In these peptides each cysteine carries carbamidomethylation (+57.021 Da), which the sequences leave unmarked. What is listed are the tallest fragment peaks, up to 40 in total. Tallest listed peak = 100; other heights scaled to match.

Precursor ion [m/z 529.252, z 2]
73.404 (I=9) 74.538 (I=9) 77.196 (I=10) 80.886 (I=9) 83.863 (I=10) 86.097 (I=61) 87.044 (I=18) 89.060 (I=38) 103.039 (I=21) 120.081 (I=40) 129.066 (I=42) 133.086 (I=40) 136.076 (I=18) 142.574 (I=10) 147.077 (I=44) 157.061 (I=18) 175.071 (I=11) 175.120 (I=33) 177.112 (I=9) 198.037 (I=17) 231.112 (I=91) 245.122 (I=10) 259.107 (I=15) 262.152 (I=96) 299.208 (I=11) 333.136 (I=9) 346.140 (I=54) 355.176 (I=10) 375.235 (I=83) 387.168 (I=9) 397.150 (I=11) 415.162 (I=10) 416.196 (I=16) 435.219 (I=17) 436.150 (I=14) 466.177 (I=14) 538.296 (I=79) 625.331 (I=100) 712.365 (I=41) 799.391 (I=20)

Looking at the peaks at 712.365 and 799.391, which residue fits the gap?
Delta = 87.026; match: serine (S) (residue mass 87.032).

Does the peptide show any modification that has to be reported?
The answer is yes: ammonia loss on the N-terminus.

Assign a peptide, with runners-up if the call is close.
1. (-nh3)-QFSSSYLSR (confidence 0.99)

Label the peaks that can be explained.
175.120 (y1); 262.152 (y2); 375.235 (y3); 538.296 (y4); 625.331 (y5); 712.365 (y6); 799.391 (y7); 259.107 (b2); 346.140 (b3); 245.122 (y2-NH3); 415.162 (b4-H2O); 231.112 (a2); 147.077 (SS-CO internal); 157.061 (SS-H2O internal); 175.071 (SS internal); 86.097 (immonium L/I); 120.081 (immonium F); 136.076 (immonium Y)

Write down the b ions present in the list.
b2 and b3.

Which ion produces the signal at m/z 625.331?
At m/z 625.331 the ion is y5, which denotes the last 5 residues (SYLSR), charge 1+.

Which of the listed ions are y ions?
y1, y2, y3, y4, y5, y6 and y7.